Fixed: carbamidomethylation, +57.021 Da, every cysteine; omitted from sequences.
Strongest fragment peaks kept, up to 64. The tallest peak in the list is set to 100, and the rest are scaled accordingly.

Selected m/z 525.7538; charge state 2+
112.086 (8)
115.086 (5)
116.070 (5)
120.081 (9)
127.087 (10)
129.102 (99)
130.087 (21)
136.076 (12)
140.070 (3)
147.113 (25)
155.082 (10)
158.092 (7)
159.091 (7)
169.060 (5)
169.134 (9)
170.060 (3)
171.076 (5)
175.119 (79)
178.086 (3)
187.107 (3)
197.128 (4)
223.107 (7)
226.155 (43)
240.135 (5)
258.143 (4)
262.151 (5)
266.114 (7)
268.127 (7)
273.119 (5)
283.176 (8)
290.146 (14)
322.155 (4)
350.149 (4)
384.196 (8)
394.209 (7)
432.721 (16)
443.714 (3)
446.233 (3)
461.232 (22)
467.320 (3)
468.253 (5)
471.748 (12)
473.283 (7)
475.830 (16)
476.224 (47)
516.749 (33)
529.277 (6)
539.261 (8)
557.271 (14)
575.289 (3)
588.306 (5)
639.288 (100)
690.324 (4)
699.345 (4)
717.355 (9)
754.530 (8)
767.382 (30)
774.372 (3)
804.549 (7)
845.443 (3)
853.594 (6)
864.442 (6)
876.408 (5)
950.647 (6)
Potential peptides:
#1 EGPKYWDR (confident)
PTMs: none
Precursor mass error: +0.0 ppm
Bonds covered: 7 of 7
Fragment annotation:
Imm-R-NH3: 112.086
internal GP-CO: 127.087
Imm-Y: 136.076
internal GP: 155.082
y1-NH3: 158.092
Imm-W: 159.091
b2-H2O: 169.060
y1: 175.119
internal PK: 226.155
b3-H2O: 266.114
y2-NH3: 273.119
internal GPK: 283.176
y2: 290.146
internal YW-CO: 322.155
internal YW: 350.149
y5++: 384.196
b4-H2O: 394.209
y6++: 432.721
y7++: 461.232
y3: 476.224
precursor-H2O++: 516.749
b5-H2O: 557.271
y4: 639.288
internal PKYWD: 690.324
y5: 767.382
y6: 864.442

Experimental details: Peptides were fragmented with HCD. No biological sample was used; the peptides were synthesised.